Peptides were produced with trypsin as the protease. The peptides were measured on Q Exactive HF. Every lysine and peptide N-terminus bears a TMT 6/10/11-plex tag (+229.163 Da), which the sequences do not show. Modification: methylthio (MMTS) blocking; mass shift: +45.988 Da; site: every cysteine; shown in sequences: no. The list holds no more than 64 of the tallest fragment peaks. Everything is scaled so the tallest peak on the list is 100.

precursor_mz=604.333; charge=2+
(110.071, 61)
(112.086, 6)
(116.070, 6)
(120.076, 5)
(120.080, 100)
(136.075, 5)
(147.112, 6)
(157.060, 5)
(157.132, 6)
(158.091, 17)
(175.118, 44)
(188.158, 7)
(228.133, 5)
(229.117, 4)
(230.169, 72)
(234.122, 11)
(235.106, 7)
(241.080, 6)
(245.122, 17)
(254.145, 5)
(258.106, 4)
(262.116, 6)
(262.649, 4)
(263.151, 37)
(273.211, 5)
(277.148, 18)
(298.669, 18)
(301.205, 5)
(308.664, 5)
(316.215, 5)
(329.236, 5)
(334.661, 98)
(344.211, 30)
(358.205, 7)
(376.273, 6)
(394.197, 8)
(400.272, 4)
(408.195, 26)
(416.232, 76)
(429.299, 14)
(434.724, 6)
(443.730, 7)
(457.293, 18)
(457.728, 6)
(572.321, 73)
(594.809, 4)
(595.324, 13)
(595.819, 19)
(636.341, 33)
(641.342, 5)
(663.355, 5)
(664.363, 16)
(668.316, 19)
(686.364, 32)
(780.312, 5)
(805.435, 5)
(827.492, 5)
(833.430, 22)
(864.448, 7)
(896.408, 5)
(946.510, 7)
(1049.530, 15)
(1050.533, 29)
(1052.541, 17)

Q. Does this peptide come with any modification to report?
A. No modification to report.

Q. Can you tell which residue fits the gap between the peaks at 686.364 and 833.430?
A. Peak-to-peak difference 147.066; matches phenylalanine (F), residue mass 147.068.

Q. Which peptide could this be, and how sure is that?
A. NIDNFLSR
Certainty: 99%

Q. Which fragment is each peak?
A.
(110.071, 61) [unassigned]
(112.086, 6) [imm(R-NH3)]
(116.070, 6) [unassigned]
(120.076, 5) [unassigned]
(120.080, 100) [imm(F)]
(136.075, 5) [unassigned]
(147.112, 6) [unassigned]
(157.060, 5) [unassigned]
(157.132, 6) [unassigned]
(158.091, 17) [y1-NH3]
(175.118, 44) [y1]
(188.158, 7) [unassigned]
(228.133, 5) [unassigned]
(229.117, 4) [unassigned]
(230.169, 72) [tag ion]
(234.122, 11) [unassigned]
(235.106, 7) [unassigned]
(241.080, 6) [unassigned]
(245.122, 17) [y2-NH3]
(254.145, 5) [unassigned]
(258.106, 4) [unassigned]
(262.116, 6) [unassigned]
(262.649, 4) [unassigned]
(263.151, 37) [unassigned]
(273.211, 5) [unassigned]
(277.148, 18) [unassigned]
(298.669, 18) [unassigned]
(301.205, 5) [unassigned]
(308.664, 5) [unassigned]
(316.215, 5) [a1]
(329.236, 5) [unassigned]
(334.661, 98) [unassigned]
(344.211, 30) [b1]
(358.205, 7) [y3-NH3]
(376.273, 6) [unassigned]
(394.197, 8) [unassigned]
(400.272, 4) [unassigned]
(408.195, 26) [unassigned]
(416.232, 76) [unassigned]
(429.299, 14) [a2]
(434.724, 6) [unassigned]
(443.730, 7) [unassigned]
(457.293, 18) [b2]
(457.728, 6) [unassigned]
(572.321, 73) [b3]
(594.809, 4) [unassigned]
(595.324, 13) [prec-H2O²⁺]
(595.819, 19) [prec-NH3²⁺]
(636.341, 33) [y5]
(641.342, 5) [unassigned]
(663.355, 5) [unassigned]
(664.363, 16) [unassigned]
(668.316, 19) [unassigned]
(686.364, 32) [b4]
(780.312, 5) [unassigned]
(805.435, 5) [a5]
(827.492, 5) [unassigned]
(833.430, 22) [b5]
(864.448, 7) [y7]
(896.408, 5) [unassigned]
(946.510, 7) [b6]
(1049.530, 15) [unassigned]
(1050.533, 29) [unassigned]
(1052.541, 17) [unassigned]

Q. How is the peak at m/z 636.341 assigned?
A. Assignment for m/z 636.341: y5, i.e. the last 5 residues (NFLSR), charge 1+.

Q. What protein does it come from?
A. Rho-associated protein kinase 1 (Rock1, P70335, Mus musculus), residues 51 to 58; the same sequence is also encoded elsewhere (other genes: 1).